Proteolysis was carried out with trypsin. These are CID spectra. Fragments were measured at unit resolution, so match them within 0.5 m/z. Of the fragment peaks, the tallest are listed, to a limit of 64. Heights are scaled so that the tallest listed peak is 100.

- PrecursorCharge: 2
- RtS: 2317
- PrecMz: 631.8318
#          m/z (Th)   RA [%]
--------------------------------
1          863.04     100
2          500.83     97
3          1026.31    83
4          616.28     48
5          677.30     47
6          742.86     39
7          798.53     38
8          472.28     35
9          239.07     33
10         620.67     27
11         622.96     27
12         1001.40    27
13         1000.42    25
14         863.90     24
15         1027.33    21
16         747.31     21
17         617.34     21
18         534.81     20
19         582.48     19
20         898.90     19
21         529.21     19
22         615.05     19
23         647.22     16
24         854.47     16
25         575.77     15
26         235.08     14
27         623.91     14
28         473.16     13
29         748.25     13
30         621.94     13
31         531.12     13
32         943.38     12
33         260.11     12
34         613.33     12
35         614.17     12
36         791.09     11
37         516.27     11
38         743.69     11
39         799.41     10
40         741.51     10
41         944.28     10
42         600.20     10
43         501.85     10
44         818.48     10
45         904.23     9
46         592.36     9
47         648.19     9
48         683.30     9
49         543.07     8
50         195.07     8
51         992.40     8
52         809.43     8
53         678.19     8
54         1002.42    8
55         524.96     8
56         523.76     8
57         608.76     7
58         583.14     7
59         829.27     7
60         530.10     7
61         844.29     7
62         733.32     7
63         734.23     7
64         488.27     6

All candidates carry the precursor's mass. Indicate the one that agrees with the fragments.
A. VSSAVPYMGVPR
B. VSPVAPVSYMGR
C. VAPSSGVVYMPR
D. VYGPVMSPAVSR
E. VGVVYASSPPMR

Answer: D
The b and y ion matches total 1 for A, 3 for B, 1 for C, 12 for D and 1 for E.

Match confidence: 99%
Interpreted peaks: y5 at 529.21 | y6 at 616.28 | y7 at 747.31 | y9 at 943.38 | y9++ at 472.28 | y10 at 1000.42 | y10++ at 500.83 | y11++ at 582.48 | b5 at 516.27 | b6 at 647.22 | b7 at 734.23 | b10 at 1001.40 | y8-NH3 at 829.27 | a2 at 235.08 | a5 at 488.27 | prec-H2O++ at 622.96 | y5 M+1 at 530.10 | y6 M+1 at 617.34 | b6 M+1 at 648.19 | y7 M+1 at 748.25 | b10 M+1 at 1002.42